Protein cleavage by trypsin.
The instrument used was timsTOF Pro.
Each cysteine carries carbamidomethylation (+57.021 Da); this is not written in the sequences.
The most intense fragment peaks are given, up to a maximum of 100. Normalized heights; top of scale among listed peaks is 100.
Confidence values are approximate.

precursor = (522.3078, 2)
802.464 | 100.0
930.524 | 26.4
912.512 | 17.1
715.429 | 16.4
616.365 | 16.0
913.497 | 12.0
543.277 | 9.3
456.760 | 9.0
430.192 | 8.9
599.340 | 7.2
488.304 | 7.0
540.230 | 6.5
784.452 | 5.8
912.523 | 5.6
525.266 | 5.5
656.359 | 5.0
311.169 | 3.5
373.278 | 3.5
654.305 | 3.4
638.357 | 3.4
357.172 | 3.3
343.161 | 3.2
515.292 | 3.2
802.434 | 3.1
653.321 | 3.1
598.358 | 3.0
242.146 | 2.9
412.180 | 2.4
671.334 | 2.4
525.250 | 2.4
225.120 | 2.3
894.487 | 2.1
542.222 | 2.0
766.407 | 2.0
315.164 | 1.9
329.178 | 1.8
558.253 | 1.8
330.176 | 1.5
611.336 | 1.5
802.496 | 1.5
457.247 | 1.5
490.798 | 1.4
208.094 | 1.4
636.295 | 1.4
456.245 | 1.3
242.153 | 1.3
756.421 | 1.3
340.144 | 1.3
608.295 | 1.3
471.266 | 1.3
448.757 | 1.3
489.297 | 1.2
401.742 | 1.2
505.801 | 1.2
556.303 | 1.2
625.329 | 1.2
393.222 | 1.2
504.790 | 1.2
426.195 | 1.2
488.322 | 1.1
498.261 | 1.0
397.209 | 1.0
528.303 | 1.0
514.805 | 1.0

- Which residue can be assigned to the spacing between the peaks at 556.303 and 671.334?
  The match is aspartate (D): gap 115.031, residue mass 115.027.

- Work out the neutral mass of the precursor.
  The neutral mass is 1042.601 Da, from (m/z − 1.00728) × 2.

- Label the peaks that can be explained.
  y3 +LLK at 373.278; y4 +D at 488.304; y5 +Q at 616.365; y6 +V at 715.429; y7 +S at 802.464; y7^2+ at 401.742; y8 +Q at 930.524; b2 +IQ at 242.153; b3 +S at 329.178; b5 +VQ at 556.303; b6 +D at 671.334; y5-H2O at 598.358; y5-NH3 at 599.340; y7-H2O at 784.452; y7-NH3^2+ at 393.222; y8-H2O at 912.512; y8-NH3 at 913.497; y8-H2O^2+ at 456.760; y8-NH3^2+ at 457.247; b2-NH3 at 225.120; b3-H2O at 311.169; b6-H2O at 653.321; b6-NH3 at 654.305; b7-H2O at 766.407; int(QSV) at 315.164; int(VQD) at 343.161; int(SVQD) at 430.192; int(VQDL) at 456.245

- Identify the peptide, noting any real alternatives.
  IQSVQDLLK 99%

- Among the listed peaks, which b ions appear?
  b2, b3, b5 and b6.